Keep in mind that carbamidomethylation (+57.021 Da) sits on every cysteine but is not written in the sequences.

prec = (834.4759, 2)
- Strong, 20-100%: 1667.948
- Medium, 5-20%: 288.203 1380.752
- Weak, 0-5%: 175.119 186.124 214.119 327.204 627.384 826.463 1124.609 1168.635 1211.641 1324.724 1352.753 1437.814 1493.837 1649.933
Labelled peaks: {"y1": 175.119, "a2": 186.124, "b2": 214.119, "y2": 288.203, "b3": 327.204, "y5": 627.384, "y10-NH3": 1124.609, "y11-NH3": 1211.641, "y12-NH3": 1324.724, "a13": 1352.753, "b13": 1380.752, "y13-NH3": 1437.814, "b14": 1493.837, "prec": 1667.948}
Putative peptide: NVILSSAAERPLEIR, probability 90%
PTMs: none; Elemental formula: C72H126N22O23; Mass error: +0.4 ppm; Cleavages seen: 5 of 14; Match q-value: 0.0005; Protein match: Ribonuclease P protein subunit p30 (Rpp30, O88796); Residues: 184-198; Measured neutral mass: 1666.937 Da

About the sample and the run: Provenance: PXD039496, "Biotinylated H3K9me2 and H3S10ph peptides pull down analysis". The sample is from Mus musculus. Sample details: strain: EGFP-SSC cell line; material: spermatogonial stem cell lysate; treatment: H3S10ph peptide bait; time: 48 h differentiation co-culture; extract: biotin-streptavidin peptide pull-down, on-bead digest. Proteolysis was carried out with trypsin. Run on Orbitrap Fusion Lumos. Where isotope peaks gave a fragment's charge, it was converted to its singly charged m/z.